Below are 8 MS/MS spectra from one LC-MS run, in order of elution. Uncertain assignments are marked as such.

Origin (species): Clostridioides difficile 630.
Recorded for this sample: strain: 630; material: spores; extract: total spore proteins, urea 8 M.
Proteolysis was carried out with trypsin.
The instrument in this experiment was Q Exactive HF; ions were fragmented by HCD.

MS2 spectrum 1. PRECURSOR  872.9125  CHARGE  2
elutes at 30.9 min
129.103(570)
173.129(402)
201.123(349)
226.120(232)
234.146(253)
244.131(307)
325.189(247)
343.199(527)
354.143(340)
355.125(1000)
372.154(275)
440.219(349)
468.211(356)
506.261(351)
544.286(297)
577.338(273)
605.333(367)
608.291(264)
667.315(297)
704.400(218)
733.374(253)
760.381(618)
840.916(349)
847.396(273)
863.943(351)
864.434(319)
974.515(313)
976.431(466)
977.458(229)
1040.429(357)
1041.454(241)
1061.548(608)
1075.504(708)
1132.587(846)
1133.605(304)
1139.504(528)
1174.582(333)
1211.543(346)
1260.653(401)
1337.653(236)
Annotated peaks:
608.29: y6
1040.43: y10
1139.50: y11
244.13: b2
343.20: b3
506.26: b4
605.33: b5
704.40: b6
544.29: y6-CH4SO
847.40: y9-CH4SO
976.43: y10-CH4SO
1075.50: y11-CH4SO
1174.58: y12-CH4SO
226.12: b2-H2O
325.19: b3-H2O
577.34: a5
Likeliest peptide: KDVYVVETSDSAAGM[Oxidation]R with an M+1 precursor
Probability: 0.90

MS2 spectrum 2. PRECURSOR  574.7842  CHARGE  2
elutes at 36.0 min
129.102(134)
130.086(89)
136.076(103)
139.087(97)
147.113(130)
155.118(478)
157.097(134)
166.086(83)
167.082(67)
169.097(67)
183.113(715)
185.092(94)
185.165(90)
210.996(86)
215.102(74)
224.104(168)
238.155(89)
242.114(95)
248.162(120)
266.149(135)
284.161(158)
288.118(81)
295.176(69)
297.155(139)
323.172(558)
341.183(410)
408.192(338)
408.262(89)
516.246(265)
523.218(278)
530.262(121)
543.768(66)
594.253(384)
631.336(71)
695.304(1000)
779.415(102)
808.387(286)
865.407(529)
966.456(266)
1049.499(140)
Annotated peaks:
147.11: y1
248.16: y2
408.19: y3
523.22: y4
594.25: y5
695.30: y6
808.39: y7
865.41: y8
966.46: y9
183.11: b2
284.16: b3
341.18: b4
129.10: y1-H2O
130.09: y1-NH3
266.15: b3-H2O
323.17: b4-H2O
155.12: a2
288.12: int. TAD
Likeliest peptide: [Delta:H(2)C(2)]-VGTGLTADC[Carbamidomethyl]TK
Probability: 0.80

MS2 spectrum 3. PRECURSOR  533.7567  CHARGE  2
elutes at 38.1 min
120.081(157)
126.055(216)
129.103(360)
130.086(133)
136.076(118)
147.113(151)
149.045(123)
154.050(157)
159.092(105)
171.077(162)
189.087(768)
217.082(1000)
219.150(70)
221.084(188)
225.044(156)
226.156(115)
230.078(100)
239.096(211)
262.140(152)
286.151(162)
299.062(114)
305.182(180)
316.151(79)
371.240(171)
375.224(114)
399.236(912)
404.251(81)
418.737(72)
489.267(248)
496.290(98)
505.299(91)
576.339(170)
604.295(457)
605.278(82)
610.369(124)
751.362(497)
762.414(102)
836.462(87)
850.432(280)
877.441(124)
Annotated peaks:
147.11: y1
262.14: y2
375.22: y3
489.27: y4
604.30: y5
751.36: y6
850.43: y7
217.08: b2
316.15: b3
129.10: y1-H2O
130.09: y1-NH3
189.09: a2
230.08: int. N[Deamidated]N
120.08: imm(F)
Likeliest peptide: SEVFN[Deamidated]NLDK
Probability: 0.95

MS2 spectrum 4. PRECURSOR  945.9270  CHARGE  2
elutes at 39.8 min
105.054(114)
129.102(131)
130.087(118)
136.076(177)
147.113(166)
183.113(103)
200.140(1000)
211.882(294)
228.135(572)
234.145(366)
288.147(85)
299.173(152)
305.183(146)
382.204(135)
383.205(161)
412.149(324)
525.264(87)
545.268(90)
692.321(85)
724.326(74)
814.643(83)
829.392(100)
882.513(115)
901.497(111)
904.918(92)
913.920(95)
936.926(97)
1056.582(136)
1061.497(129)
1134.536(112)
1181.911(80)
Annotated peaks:
147.11: y1
234.15: y2
305.18: y3
525.26: y5
228.14: b2
299.17: b3
692.32: b6
829.39: b7
129.10: y1-H2O
130.09: y1-NH3
1134.54: y10-CH4SO
382.20: b4-H2O
545.27: b5-H2O
200.14: a2
936.93: prec-NH3^2+
136.08: imm(Y)
Likeliest peptide: NIATYEHFQNM[Oxidation]GYASK with an M+1 precursor
Probability: 0.98

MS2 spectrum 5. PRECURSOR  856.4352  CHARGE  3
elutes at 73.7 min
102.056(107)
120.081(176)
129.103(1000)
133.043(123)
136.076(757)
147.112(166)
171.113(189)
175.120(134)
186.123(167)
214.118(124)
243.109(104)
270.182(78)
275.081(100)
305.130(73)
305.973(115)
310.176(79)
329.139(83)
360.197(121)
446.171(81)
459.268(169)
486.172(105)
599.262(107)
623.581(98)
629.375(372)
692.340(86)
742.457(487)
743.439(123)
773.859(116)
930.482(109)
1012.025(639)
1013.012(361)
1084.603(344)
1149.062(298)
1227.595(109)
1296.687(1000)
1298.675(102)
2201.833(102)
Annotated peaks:
175.12: y1
360.20: y3
459.27: y4
629.38: y6
742.46: y7
1084.60: y10
1296.69: y12
1012.03: y18^2+
1149.06: y21^2+
171.11: b2
270.18: b3
214.12: int. GVG
275.08: int. NC[Carbamidomethyl]
599.26: int. PNNC[Carbamidomethyl]I
133.04: imm(C(cam))
Likeliest peptide: IGVGGC[Carbamidomethyl]PNNC[Carbamidomethyl]IKPDLNDLGIVGQR with an M+1 precursor
Probability: 0.90

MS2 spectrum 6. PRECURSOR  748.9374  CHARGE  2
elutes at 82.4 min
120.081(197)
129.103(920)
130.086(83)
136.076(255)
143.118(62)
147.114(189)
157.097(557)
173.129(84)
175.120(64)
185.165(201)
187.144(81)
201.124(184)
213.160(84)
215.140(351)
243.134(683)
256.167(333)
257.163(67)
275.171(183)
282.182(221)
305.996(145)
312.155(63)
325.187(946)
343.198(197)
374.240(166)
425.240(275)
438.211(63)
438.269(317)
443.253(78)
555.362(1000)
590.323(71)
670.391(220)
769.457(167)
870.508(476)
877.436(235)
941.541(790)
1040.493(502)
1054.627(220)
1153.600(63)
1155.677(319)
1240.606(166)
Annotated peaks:
175.12: y1
555.36: y5
670.39: y6
769.46: y7
870.51: y8
941.54: y9
1054.63: y10
1155.68: y11
243.13: b2
443.25: b4
425.24: b4-H2O
215.14: a2
173.13: int. VT-CO
201.12: int. VT
Likeliest peptide: IEVTIATVN[Deamidated]GPIIR
Probability: 0.99

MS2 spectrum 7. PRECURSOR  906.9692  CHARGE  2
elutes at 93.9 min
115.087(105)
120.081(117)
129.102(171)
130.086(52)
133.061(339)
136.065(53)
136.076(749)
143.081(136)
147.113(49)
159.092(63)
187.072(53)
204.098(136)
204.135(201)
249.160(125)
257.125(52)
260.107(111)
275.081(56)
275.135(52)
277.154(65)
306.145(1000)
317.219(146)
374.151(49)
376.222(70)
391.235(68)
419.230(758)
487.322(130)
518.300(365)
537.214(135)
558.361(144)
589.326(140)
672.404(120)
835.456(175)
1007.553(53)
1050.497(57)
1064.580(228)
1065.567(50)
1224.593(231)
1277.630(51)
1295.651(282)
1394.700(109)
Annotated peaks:
147.11: y1
204.14: y2
317.22: y3
487.32: y5
558.36: y6
672.40: y7
835.46: y8
1007.55: y10
1064.58: y11
1224.59: y12
1295.65: y13
1394.70: y14
143.08: b1
306.15: b2
419.23: b3
518.30: b4
589.33: b5
129.10: y1-H2O
130.09: y1-NH3
1277.63: y13-H2O
115.09: a1
391.24: a3
249.16: int. YI-CO
277.15: int. YI
376.22: int. YIV
136.08: imm(Y)
Likeliest peptide: [Carbamyl]-VYIVAC[Carbamidomethyl]GTAYNAGLLGK
Probability: 0.90

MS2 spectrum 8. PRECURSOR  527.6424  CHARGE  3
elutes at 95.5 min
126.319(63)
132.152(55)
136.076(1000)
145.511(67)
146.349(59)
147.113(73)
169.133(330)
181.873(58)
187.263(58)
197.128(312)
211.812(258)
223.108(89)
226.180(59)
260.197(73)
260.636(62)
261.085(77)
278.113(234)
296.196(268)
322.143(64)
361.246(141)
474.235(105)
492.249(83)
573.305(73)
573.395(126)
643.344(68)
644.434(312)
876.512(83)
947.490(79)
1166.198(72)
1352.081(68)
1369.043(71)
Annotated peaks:
147.11: y1
260.20: y2
361.25: y3
573.40: y5
644.43: y6
278.11: b2
474.24: b4
573.31: b5
876.51: y8-H2O
261.09: b2-NH3
169.13: int. PV-CO
197.13: int. PV
296.20: int. PVV
136.08: imm(Y)
Likeliest peptide: YNPVVLSYAVITLK with an M+1 precursor
Probability: 0.99